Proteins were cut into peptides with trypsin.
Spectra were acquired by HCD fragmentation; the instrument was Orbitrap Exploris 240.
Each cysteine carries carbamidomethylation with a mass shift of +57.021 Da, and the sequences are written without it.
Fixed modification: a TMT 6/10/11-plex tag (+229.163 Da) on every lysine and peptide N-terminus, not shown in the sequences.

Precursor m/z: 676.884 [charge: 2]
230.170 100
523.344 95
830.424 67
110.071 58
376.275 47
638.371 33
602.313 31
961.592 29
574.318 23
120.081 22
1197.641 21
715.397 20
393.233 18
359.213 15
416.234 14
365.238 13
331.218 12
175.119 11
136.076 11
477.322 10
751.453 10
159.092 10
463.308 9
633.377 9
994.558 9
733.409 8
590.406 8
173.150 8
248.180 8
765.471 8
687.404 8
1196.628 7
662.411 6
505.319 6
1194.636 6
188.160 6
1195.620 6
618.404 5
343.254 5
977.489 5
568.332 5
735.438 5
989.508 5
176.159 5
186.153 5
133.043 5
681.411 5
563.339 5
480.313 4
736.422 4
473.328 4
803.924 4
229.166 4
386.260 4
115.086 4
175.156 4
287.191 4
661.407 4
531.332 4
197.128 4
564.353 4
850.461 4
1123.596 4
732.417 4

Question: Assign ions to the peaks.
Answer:
m/z 376.275: y(1) +K
m/z 523.344: y(2) +F
m/z 638.371: y(3) +N(deam)
m/z 751.453: y(4) +L
m/z 994.558: y(6) +GW
m/z 359.213: b(1) +E
m/z 416.234: b(2) +G
m/z 602.313: b(3) +W
m/z 715.397: b(4) +L
m/z 830.424: b(5) +N(deam)
m/z 977.489: b(6) +F
m/z 331.218: a(1)
m/z 574.318: a(3)
m/z 687.404: a(4)
m/z 120.081: immonium F
m/z 159.092: immonium W
m/z 230.170: cleaved tag

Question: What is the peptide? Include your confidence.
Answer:
1. EGWLN(deam)FK (confidence 0.99)